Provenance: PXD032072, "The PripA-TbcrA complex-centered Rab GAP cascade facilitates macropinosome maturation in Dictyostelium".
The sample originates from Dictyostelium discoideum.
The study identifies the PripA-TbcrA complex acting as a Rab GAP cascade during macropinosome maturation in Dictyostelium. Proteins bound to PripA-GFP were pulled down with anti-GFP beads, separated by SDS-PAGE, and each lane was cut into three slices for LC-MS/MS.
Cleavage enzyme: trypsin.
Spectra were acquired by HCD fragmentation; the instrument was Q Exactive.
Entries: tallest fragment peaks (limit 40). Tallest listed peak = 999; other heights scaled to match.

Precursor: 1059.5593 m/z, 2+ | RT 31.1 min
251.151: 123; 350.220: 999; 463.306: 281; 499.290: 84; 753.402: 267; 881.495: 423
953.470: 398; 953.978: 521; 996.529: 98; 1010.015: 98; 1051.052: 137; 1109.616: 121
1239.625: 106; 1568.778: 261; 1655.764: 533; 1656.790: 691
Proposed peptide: VIHISSNEELDKHLQAER
Assignment confidence: firm
PTMs: none | Bonds covered: 9 of 17 | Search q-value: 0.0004 | Protein: Thioredoxin-2 (trxB, P29446) | Precursor neutral mass: 2117.104 Da
Ions assigned:
251.151: int IH
350.220: b3
463.306: b4
753.402: y6
881.495: y7
953.470: y16++
953.978: y16++ 13C
996.529: y8
1010.015: y17++
1051.052: prec-NH3++
1109.616: y9
1568.778: y13